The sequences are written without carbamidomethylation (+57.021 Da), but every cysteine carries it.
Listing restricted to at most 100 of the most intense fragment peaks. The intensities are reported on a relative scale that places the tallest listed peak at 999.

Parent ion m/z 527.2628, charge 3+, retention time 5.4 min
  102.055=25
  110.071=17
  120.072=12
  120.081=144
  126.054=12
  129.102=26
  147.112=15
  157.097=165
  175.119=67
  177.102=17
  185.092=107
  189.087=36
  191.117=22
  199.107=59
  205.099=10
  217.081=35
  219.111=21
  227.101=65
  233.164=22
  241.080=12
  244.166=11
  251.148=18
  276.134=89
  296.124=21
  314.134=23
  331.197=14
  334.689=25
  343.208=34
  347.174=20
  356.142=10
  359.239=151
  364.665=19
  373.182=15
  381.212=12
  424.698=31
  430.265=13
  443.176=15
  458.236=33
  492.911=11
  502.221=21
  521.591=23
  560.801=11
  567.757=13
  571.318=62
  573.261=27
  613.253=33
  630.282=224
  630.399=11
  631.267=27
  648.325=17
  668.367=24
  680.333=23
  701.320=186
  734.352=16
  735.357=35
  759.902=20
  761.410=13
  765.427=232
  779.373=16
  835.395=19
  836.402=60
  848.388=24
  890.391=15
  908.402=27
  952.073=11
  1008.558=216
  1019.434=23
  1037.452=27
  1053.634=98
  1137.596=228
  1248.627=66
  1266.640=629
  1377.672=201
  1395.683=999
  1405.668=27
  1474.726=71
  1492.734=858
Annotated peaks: y_1 +R (175.12), y_3 +LA (359.24), y_5 +PD (571.32), y_6 +P (668.37), y_6++ (334.69), y_7 +P (765.43), y_9 +SR (1008.56), y_10 +E (1137.60), y_11 +E (1266.64), y_12 +E (1395.68), y_13 +P (1492.73), b_2 +SP (185.09), b_3 +E (314.13), b_4 +E (443.18), b_13 (1405.67), y_11-H2O (1248.63), y_12-H2O (1377.67), y_13-H2O (1474.73), b_3-H2O (296.12), a_2 (157.10), int. ES-CO (189.09), int. PE-CO (199.11), int. ES (217.08), int. PE (227.10), int. PEE (356.14), int. ESR (373.18), int. EESR (502.22), imm(E) (102.06)
Putative peptide: SPEEESRPPPDLAR
Reliability: firm, 99%
Modifications: none; Precursor error: +1.8 ppm; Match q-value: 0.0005; Observed mass: 1578.767 Da

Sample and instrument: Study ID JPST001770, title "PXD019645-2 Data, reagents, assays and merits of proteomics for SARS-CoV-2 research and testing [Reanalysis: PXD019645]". Digestion: trypsin. Mass spectrometer: Orbitrap Fusion Lumos.